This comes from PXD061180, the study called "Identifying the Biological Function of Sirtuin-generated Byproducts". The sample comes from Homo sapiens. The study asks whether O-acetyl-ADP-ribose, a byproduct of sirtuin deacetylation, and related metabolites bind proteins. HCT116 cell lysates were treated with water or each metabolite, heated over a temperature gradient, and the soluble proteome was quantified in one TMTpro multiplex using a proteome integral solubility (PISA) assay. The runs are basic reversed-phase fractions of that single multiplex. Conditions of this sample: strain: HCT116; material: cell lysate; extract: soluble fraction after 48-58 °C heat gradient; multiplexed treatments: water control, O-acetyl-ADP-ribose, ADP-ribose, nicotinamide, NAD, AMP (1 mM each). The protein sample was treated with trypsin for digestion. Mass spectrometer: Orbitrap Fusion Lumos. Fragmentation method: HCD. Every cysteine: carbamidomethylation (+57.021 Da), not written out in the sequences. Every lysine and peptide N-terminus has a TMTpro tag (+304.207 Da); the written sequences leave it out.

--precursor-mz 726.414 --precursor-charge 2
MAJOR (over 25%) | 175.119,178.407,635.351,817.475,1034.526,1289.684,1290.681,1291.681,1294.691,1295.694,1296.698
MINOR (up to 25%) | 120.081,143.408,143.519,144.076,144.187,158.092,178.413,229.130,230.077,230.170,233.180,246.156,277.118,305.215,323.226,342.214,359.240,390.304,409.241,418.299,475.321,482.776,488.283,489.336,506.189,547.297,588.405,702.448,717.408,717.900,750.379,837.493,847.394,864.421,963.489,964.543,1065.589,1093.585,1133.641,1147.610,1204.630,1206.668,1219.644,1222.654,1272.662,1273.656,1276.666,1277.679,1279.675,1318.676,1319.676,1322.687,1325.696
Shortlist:
- LAVNDFELAR, probability 0.99
Calculated monoisotopic mass: 1450.8105 Da | Bond coverage: 9 of 9 | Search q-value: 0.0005 | Protein: Peptidyl-prolyl cis-trans isomerase FKBP4 (FKBP4, Q02790) | Position in protein: 364-373 | Taxon: Homo sapiens | Neutral mass: 1450.813 Da
Fragment annotation: 120.081 = imm. F, 158.092 = y1-17, 175.119 = y1, 229.130 = y2-17, 246.156 = y2, 305.215 = intact tag, 342.214 = y3-17, 359.240 = y3, 390.304 = a1, 418.299 = b1, 488.283 = y4, 489.336 = b2, 506.189 = NDFE internal, 588.405 = b3, 635.351 = y5, 702.448 = b4, 717.408 = p-18^2, 717.900 = p-17^2, 750.379 = y6, 817.475 = b5, 847.394 = y7-17, 864.421 = y7, 963.489 = y8, 964.543 = b6, 1034.526 = y9, 1065.589 = a7, 1093.585 = b7, 1206.668 = b8